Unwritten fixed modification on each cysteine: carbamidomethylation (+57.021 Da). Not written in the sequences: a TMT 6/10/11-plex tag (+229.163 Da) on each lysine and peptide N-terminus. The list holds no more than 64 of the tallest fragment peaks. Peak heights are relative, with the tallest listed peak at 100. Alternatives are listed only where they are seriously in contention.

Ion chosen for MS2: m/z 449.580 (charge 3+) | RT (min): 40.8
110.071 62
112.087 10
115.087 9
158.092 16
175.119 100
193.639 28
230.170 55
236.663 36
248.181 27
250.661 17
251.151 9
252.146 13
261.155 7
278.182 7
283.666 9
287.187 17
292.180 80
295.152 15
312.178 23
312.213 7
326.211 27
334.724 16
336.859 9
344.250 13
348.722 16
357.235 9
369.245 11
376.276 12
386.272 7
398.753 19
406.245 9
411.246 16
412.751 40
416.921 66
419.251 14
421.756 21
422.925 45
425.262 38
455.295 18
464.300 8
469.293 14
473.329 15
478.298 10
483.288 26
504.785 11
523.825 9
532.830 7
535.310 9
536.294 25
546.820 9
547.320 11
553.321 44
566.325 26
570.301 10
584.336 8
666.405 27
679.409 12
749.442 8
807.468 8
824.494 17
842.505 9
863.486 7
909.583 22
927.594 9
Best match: RNT(ph)LQLHR
Posterior probability: 99%
Formula: C51[13C]4H97N19[15N]O17P
Theoretical neutral mass: 1345.7183 Da
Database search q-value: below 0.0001
Source protein: Large ribosomal subunit protein eL15 (Rpl15, Q9CZM2)
Location: 195-202
Taxon: Mus musculus
Neutral mass: 1345.718 Da
Identified fragments: y1 at 175.12, y2 at 312.18, y3 at 425.26, y4 at 553.32, y5 at 666.41, b1 at 386.27, b1^2 at 193.64, b2^2 at 250.66, y1-NH3 at 158.09, y2-NH3 at 295.15, y4-H2O at 535.31, y4-NH3 at 536.29, y6-H3PO4 at 749.44, y7-H3PO4 at 863.49, b2-NH3 at 483.29, b3-H3PO4^2 at 292.18, b4-H3PO4^2 at 348.72, b5-H3PO4 at 824.49, b5-H3PO4^2 at 412.75, b6-H3PO4^2 at 469.29, precursor-H3PO4^3 at 416.92, int LH at 251.15, imm. H at 110.07, imm. R-NH3 at 112.09, tag ion at 230.17

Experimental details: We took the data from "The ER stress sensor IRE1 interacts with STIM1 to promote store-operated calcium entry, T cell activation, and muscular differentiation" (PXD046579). Taxonomy: Mus musculus. Lysis, trypsin digestion, TMT labelling, pooling, Fe-NTA phosphopeptide enrichment; nanoLC C18 180 min gradient on Orbitrap Fusion Lumos, DDA with HCD MS2 in Orbitrap. Sample details: strain: mouse embryonic fibroblasts; material: cells; medium: 25 mM glucose medium; extract: Fe-NTA phosphopeptide enrichment; mixed genotypes: IRE1 knockout and IRE1 knockout with IRE1-HA re-expression. The proteins underwent trypsin digestion. The mass spectrometer used was Orbitrap Fusion Lumos, with HCD as the fragmentation method.